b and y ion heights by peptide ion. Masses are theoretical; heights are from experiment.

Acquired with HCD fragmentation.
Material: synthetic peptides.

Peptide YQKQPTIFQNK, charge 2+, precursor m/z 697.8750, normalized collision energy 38
147.113|0.205 "y1"
261.156|0.678 "y2"
292.129|0.803 "b2"
389.214|0.366 "y3"
420.224|0.067 "b3"
424.237|0.029 "y7++"
536.283|0.746 "y4"
548.283|0.534 "b4"
649.367|0.179 "y5"
750.414|0.109 "y6"
847.467|1.000 "y7"
975.526|0.028 "y8"
1103.621|0.134 "y9"

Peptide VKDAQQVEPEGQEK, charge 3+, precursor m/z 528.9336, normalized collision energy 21
228.171|0.032 "b2"
335.680|0.151 "b6++"
344.169|0.501 "y6++"
385.214|0.168 "b7++"
408.690|0.027 "y7++"
449.735|0.499 "b8++"
458.225|0.013 "y8++"
461.235|0.038 "y4"
498.261|0.014 "b9++"
522.254|0.049 "y9++"
542.293|0.047 "b5"
590.278|0.026 "y5"
670.352|0.192 "b6"
679.315|0.019 "y12++"
687.331|1.000 "y6"
719.844|0.014 "b13++"
743.363|0.015 "y13++"
769.420|0.128 "b7"
816.373|0.197 "y7"
898.463|0.149 "b8"
915.442|0.035 "y8"

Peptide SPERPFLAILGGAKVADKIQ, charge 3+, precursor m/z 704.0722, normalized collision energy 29
147.076|1.000 "y1"
185.092|0.019 "b2"
260.160|0.299 "y2"
388.255|0.091 "y3"
401.245|0.094 "y7++"
414.224|0.113 "b7++"
436.764|0.028 "y8++"
449.743|0.442 "b8++"
465.274|0.114 "y9++"
470.236|0.095 "b4"
493.785|0.167 "y10++"
503.282|0.064 "y4"
506.285|0.354 "b9++"
550.327|0.142 "y11++"
562.827|0.158 "b10++"
574.320|0.202 "y5"
591.338|0.063 "b11++"
606.869|0.050 "y12++"
619.848|0.049 "b12++"
673.388|0.215 "y6"
714.357|0.027 "b6"
719.414|0.073 "b14++"
768.948|0.172 "b15++"
801.483|0.152 "y7"
804.467|0.128 "b16++"
820.990|0.046 "y16++"
827.441|0.068 "b7"
861.981|0.255 "b17++"
872.520|0.042 "y8"
898.478|0.518 "b8"
926.028|0.609 "b18++"
929.541|0.063 "y9"
982.570|0.540 "b19++"
986.563|0.343 "y10"
1011.562|0.461 "b9"
1099.647|0.110 "y11"
1124.646|0.138 "b10"
1181.668|0.064 "b11"
1238.689|0.059 "b12"
1309.726|0.126 "b13"

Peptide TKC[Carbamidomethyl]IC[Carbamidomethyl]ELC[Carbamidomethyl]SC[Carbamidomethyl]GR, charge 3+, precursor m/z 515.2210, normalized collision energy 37
175.119|0.170 "y1"
230.150|0.078 "b2"
232.140|0.113 "y2"
320.121|0.048 "y5++"
332.151|0.028 "b5++"
390.181|0.137 "b3"
392.171|0.176 "y3"
479.203|0.677 "y4"
503.265|0.093 "b4"
639.234|1.000 "y5"
663.295|0.045 "b5"
752.318|0.240 "y6"
792.338|0.125 "b6"
881.360|0.067 "y7"
905.422|0.029 "b7"
1041.391|0.047 "y8"

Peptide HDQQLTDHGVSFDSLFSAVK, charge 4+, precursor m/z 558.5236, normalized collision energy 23
147.113|0.086 "y1"
246.181|0.018 "y2"
276.163|0.120 "y5++"
311.651|0.011 "b5++"
317.218|0.046 "y3"
332.705|0.048 "y6++"
376.221|0.044 "y7++"
404.250|0.249 "y4"
488.218|0.042 "b8++"
494.220|0.013 "b13+++"
509.210|0.051 "b4"
516.728|0.032 "b9++"
523.231|0.019 "b14+++"
551.319|1.000 "y5"
566.263|0.187 "b10++"
574.961|0.077 "y16+++"
609.779|0.249 "b11++"
617.648|0.271 "y17+++"
664.403|0.141 "y6"
683.313|0.077 "b12++"
740.826|0.377 "b13++"
751.435|0.164 "y7"
784.342|0.584 "b14++"
840.884|0.103 "b15++"
866.462|0.054 "y8"

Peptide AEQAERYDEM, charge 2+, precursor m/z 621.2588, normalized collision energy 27
150.058|0.106 "y1"
201.087|1.000 "b2"
329.146|0.124 "b3"
713.292|0.095 "y5"
842.335|0.113 "y6"
848.390|0.078 "b7"
913.372|0.256 "y7"
963.417|0.135 "b8"
1041.431|0.306 "y8"
1092.459|0.143 "b9"